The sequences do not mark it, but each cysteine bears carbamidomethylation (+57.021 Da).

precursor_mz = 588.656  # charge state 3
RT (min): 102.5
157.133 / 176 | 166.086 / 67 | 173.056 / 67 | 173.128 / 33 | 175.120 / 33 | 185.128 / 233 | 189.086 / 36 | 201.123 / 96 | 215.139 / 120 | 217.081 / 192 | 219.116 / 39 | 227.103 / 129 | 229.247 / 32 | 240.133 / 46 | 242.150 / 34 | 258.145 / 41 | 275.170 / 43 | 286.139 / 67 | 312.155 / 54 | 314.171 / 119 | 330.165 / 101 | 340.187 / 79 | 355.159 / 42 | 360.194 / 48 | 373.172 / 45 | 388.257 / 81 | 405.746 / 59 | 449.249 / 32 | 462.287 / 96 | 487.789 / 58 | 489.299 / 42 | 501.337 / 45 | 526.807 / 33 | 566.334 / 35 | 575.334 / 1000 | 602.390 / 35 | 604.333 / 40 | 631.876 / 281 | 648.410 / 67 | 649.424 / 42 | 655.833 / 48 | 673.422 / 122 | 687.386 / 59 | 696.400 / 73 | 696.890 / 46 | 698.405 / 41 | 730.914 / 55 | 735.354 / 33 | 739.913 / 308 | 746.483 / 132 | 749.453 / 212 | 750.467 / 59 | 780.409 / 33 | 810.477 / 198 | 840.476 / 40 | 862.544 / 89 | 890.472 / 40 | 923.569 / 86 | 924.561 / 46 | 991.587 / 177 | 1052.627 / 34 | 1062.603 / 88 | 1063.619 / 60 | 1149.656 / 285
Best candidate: GDLSELPELHALTAGLK - 99%
Modifications: none
Chemical formula: C78H130N20O26
Theoretical neutral mass: 1762.9465 Da
Bonds covered: 12 of 16
Precursor neutral mass: 1762.946 Da
Order not fixed by the main ion series: G1-D2, A14-K17
Fragment annotation:
173.056 → b2
173.128 → internal LS-CO
189.086 → internal SE-CO
201.123 → internal LS
215.139 → internal LT
217.081 → internal SE
227.103 → internal PE
242.150 → internal AGL
258.145 → a3
286.139 → b3
312.155 → internal LSE-H2O
330.165 → internal LSE
340.187 → internal ELP
355.159 → b4-H2O
373.172 → b4
388.257 → y4
405.746 → y8++
462.287 → y9++
489.299 → y5
526.807 → y10++
566.334 → y11-H2O++
575.334 → y11++
602.390 → y6
631.876 → y12++
673.422 → y7
687.386 → y13-H2O++
696.400 → y13++
730.914 → y14-H2O++
739.913 → y14++
810.477 → y8
923.569 → y9
1052.627 → y10
1149.656 → y11
Probably mixed in: LAELTFLLQK (2+, m/z 588.35): b2 185.128, y2 275.170, b3 314.171, y4 501.337, y5 648.410, y6 749.453, y7 862.544, y8 991.587

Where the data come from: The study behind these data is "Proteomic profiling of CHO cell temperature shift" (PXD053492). Species sampled: Cricetulus griseus. Sample details: strain: CHO-K1 (monoclonal antibody producing); material: cells; medium: SFM-II; treatment: 37 °C (no shift). The sample was digested using trypsin. The measurements used Orbitrap Eclipse as the mass spectrometer and HCD for fragmentation.